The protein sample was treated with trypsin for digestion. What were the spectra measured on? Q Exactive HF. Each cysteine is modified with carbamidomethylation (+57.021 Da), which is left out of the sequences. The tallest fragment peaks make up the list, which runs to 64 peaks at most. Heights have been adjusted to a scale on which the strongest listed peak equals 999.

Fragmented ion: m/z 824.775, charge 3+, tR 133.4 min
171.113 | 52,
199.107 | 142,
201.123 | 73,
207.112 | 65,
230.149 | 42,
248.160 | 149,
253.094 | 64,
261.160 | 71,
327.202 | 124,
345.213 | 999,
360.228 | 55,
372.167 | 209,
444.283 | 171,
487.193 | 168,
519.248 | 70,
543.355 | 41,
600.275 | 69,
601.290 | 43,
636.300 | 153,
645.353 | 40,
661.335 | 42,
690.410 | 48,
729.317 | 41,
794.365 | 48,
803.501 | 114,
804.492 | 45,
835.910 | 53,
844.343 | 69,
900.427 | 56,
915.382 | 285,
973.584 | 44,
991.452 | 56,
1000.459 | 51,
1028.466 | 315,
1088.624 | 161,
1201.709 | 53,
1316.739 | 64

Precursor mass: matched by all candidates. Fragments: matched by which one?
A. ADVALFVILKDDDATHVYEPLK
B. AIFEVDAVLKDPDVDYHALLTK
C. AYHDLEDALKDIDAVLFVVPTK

Select C (AYHDLEDALKDIDAVLFVVPTK).

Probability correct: 0.99
Peaks accounted for: int. AV = 171.11; int. PT = 199.11; a2 = 207.11; y2-H2O = 230.15; y2 = 248.16; int. HD = 253.09; int. LF = 261.16; y3-H2O = 327.20; y3 = 345.21; int. VLF = 360.23; b3 = 372.17; y4 = 444.28; b4 = 487.19; y5 = 543.36; b5 = 600.28; b11^2+ = 636.30; y6 = 690.41; b6 = 729.32; y7 = 803.50; b7 = 844.34; b8 = 915.38; b9 = 1028.47; y10 = 1088.62; y11 = 1201.71; y12 = 1316.74